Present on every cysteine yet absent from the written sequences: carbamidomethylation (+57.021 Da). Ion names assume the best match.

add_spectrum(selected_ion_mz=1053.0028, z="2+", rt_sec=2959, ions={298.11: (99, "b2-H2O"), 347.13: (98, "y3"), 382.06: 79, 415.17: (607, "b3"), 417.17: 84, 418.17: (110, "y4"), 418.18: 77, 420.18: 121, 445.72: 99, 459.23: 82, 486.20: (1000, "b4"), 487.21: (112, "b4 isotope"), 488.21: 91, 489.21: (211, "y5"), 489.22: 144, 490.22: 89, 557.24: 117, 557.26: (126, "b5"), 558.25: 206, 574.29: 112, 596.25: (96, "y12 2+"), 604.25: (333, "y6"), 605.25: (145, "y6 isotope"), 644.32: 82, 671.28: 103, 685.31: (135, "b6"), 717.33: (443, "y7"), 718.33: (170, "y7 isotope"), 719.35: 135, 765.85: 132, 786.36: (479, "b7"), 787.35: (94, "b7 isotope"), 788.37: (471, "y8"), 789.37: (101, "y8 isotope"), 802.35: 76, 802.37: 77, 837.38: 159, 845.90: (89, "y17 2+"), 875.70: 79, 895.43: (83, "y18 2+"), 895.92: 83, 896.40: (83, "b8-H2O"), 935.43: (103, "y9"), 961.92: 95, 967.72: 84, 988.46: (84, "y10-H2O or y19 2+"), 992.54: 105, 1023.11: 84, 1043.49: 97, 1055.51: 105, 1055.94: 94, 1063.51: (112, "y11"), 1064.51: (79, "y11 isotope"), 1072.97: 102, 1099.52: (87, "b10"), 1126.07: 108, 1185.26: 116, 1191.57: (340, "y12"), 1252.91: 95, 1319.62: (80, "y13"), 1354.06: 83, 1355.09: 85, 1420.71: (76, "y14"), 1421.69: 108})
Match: (+42.01)-SWVAAQTQQGAFALDAADGR (prob. 99%)
Elemental formula: C91H137N27O31; Error: -3.0 ppm; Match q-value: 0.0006; From protein: Cytoskeletal protein (Q39721); Precursor neutral mass: 2103.991 Da

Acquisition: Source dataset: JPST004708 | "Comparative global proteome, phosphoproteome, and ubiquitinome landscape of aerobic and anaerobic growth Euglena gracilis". This sample is of Euglena gracilis origin. Sample conditions: strain: NIES-48; material: cells; treatment: anaerobic (sealed, dark, no shaking, 2 days); medium: nitrogen-free modified Cramer-Myers medium pH 3.5; extract: K-epsilon-GG ubiquitin remnant peptide enrichment; method: timsTOF HT, 60 min gradient, DDA. Enzymatic digestion was performed using trypsin. Fragments were measured at unit resolution, so match them within 0.5 m/z.